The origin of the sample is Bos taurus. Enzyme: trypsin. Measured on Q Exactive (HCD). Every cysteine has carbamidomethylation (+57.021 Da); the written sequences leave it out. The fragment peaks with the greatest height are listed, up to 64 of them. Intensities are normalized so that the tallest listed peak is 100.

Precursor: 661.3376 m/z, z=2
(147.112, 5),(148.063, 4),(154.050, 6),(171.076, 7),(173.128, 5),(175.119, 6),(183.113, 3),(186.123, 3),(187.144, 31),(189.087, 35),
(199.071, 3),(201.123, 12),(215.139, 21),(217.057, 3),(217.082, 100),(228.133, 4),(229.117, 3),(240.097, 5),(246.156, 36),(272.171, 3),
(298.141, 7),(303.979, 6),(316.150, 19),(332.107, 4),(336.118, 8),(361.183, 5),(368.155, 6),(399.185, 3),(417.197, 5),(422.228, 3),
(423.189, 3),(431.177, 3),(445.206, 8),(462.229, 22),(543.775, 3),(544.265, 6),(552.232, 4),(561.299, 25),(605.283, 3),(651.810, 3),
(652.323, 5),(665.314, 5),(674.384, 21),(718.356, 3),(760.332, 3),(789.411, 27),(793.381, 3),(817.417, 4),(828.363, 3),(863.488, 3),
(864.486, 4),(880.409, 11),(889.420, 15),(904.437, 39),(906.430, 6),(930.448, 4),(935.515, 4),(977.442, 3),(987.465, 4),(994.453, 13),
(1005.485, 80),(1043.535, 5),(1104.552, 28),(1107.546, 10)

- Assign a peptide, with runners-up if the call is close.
  TLLNSQLEM[+15.9949]EK
Est. probability: 99%
Other candidates: none close

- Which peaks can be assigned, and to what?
  147.112: y1; 187.144: a2; 215.139: b2; 423.189: y3; 552.232: y4; 652.323: prec-18^2; 665.314: y5; 793.381: y6; 880.409: y7; 930.448: y8-64; 977.442: y8-17; 994.453: y8; 1043.535: y9-64; 1107.546: y9
Probable co-eluting peptide: SEVTDDLVTDAR, 2+, precursor 660.82. Ions: 175.119: y1; 217.082: b2; 246.156: y2; 316.150: b3; 361.183: y3; 417.197: b4; 462.229: y4; 561.299: y5; 674.384: y6; 760.332: b7; 789.411: y7; 904.437: y8; 1005.485: y9; 1104.552: y10